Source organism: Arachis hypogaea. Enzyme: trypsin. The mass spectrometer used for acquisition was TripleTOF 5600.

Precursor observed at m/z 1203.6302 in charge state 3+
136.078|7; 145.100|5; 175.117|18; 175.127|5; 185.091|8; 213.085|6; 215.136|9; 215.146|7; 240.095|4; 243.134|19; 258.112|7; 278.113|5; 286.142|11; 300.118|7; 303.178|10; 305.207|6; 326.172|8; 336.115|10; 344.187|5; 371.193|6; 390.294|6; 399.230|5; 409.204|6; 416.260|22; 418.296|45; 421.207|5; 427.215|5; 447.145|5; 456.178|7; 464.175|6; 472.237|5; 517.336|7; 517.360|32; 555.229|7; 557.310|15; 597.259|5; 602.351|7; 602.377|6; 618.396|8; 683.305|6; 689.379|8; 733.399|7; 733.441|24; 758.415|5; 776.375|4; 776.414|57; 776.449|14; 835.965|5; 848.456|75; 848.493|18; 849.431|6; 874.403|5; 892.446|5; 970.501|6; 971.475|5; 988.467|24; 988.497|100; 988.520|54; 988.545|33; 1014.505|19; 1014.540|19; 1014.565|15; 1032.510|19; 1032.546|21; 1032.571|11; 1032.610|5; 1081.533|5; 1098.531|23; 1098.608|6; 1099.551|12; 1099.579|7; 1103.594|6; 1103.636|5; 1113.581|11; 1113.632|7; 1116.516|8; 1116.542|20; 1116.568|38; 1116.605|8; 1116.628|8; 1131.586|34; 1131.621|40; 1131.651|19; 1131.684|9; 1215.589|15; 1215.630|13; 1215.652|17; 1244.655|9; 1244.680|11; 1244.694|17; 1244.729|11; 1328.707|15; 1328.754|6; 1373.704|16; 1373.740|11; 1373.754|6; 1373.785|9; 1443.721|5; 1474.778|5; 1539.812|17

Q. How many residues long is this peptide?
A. Its length is 30 residues.

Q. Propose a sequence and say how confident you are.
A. [iTRAQ8plex]-LVTDDPSVIETTLEQYGDLVQPDSSSVLQR, probability 99%

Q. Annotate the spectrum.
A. 136.078 Y immonium; 175.117 y1; 185.091 internal PS; 213.085 internal DP; 215.136 internal TL; 243.134 internal IE; 300.118 internal DPS; 303.178 y2; 336.115 internal YGD; 371.193 internal LEQ; 390.294 a1; 399.230 y3-NH3; 416.260 y3; 418.296 b1; 464.175 internal QYGD; 472.237 internal TLEQ; 517.360 b2; 602.351 y5; 618.396 b3; 689.379 y6; 733.441 b4; 758.415 y7-H2O; 776.414 y7; 848.456 b5; 874.403 y8-NH3; 970.501 y9-H2O; 971.475 y9-NH3; 988.497 y9; 1014.540 b7-H2O; 1032.546 b7; 1098.531 y10-H2O; 1099.551 y10-NH3; 1113.581 b8-H2O; 1116.568 y10; 1131.621 b8; 1215.630 y11; 1244.694 b9; 1328.707 y12; 1373.740 b10; 1443.721 y13; 1474.778 b11